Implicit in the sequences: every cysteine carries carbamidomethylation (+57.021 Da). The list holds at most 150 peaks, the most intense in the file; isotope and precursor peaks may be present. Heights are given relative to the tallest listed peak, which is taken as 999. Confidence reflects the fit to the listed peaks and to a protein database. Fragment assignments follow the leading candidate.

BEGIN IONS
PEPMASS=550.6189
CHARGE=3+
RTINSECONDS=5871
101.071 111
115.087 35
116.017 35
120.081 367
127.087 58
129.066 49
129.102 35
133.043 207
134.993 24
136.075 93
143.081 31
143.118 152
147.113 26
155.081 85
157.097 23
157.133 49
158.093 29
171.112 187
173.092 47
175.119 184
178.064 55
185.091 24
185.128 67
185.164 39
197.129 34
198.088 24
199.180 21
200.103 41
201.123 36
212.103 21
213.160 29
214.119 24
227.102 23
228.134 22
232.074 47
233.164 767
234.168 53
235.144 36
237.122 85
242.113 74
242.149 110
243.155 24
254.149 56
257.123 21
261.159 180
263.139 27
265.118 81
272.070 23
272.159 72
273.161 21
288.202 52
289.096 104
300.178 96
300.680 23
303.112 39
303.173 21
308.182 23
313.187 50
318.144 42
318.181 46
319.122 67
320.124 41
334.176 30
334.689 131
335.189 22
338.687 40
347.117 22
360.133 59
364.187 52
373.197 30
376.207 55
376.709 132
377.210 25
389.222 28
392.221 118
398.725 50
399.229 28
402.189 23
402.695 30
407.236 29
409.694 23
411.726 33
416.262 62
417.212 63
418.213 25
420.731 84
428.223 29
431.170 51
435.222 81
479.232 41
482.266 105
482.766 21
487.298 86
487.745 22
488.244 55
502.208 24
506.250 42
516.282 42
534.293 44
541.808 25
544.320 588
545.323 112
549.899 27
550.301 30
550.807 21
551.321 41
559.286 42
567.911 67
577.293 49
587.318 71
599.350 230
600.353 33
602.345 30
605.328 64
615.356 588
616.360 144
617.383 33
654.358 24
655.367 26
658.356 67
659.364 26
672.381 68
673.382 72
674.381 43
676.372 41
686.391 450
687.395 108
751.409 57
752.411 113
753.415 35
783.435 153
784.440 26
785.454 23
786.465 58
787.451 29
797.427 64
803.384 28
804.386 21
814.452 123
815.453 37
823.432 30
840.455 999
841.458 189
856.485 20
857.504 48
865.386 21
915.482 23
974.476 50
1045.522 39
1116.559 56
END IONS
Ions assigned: y1 = 175.119, y2 = 288.202, y3 = 416.262, y4 = 487.298, y5 = 544.320, y6 = 615.356, y6(2+) = 308.182, y7 = 686.391, y8 = 814.452, y9 = 974.476, y9(2+) = 487.745, y10 = 1045.522, y11 = 1116.559, b2 = 171.112, b3 = 272.159, b4 = 435.222, b5 = 534.293, b6 = 605.328, b7 = 676.372, y1-NH3 = 158.093, y8-NH3 = 797.427, y9-NH3(2+) = 479.232, b3-H2O = 254.149, b4-H2O = 417.212, b5-H2O = 516.282, b6-H2O = 587.318, b7-H2O = 658.356, a2 = 143.118, AAG internal = 200.103, VAA internal = 242.149, GAQ internal = 257.123, AAC internal = 303.112, AQL internal = 313.187, YVA internal = 334.176, ACQ internal = 360.133, TYV internal = 364.187, AACQ internal = 431.170, Imm-Q = 101.071, Imm-C(cam) = 133.043, Imm-Y = 136.075, VAA internal M+1 = 243.155, b3 M+1 = 273.161, b4-H2O M+1 = 418.213, y5 M+1 = 545.323, y6 M+1 = 616.360, b7-H2O M+1 = 659.364, y7 M+1 = 687.395, y8 M+1 = 815.453
Match: VATYVAACQAAGAQLR
Reliability: confident, 99%
Other contenders: none found
Modified residues: only the fixed ones; Formula: C70H116N22O22S; Error: -0.4 ppm; Share of listed intensity explained: 40%; Bonds covered: 14 of 15; Stretches of unproven order: V1-A2

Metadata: The biological source of the sample is Homo sapiens. Spectra were acquired by HCD fragmentation.